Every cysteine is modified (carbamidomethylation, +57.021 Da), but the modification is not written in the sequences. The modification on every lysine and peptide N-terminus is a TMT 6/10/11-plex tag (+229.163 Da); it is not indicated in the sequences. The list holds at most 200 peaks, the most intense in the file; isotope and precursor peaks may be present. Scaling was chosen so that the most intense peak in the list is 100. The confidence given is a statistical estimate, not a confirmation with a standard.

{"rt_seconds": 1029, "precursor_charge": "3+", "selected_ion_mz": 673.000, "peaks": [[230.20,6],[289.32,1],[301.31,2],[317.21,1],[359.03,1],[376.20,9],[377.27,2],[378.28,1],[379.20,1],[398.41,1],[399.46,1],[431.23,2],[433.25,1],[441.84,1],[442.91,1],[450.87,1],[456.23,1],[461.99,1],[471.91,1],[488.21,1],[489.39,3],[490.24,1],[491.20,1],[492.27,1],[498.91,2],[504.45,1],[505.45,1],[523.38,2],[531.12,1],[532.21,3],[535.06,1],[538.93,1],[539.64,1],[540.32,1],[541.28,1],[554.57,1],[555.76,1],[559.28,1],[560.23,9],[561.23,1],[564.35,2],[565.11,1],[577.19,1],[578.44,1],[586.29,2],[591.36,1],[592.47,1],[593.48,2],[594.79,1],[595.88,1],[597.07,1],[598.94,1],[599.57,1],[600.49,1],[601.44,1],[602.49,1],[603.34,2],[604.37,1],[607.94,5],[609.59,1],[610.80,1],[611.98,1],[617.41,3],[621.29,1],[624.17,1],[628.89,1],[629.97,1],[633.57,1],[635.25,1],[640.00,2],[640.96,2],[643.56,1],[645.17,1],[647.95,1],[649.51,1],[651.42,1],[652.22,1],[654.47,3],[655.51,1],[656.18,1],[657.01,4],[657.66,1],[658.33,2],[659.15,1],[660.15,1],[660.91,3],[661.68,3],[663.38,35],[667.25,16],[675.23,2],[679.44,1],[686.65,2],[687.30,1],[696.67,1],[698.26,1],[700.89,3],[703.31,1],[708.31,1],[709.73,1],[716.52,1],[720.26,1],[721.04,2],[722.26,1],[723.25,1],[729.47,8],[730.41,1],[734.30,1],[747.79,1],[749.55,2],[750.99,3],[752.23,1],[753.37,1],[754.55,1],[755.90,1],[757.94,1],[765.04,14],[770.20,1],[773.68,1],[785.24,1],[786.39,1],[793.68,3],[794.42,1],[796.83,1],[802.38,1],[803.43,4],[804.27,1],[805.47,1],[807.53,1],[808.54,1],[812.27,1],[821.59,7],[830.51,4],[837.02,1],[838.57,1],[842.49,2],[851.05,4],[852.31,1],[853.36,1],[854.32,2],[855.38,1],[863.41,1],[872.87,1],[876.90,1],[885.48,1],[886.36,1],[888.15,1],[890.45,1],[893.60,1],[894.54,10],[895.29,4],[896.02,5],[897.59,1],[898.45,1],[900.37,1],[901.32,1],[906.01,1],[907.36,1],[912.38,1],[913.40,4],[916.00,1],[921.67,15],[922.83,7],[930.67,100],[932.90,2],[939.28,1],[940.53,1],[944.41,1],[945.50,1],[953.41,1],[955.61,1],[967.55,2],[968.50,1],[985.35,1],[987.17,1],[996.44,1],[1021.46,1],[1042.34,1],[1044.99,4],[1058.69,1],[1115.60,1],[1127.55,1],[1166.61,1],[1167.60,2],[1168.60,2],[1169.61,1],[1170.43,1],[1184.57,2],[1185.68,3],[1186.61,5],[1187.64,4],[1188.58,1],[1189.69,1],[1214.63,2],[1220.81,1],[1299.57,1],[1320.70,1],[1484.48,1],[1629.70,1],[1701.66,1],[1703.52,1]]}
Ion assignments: -
Candidate: unidentified

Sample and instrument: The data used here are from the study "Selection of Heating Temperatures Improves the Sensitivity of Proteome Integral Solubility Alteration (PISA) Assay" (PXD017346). Sample species: Homo sapiens. Sample details: material: cell line lysate. Digestion enzyme: trypsin. Fragment spectra were generated by CID and measured on Orbitrap Fusion. MS2 resolution: low (0.5 m/z tolerance).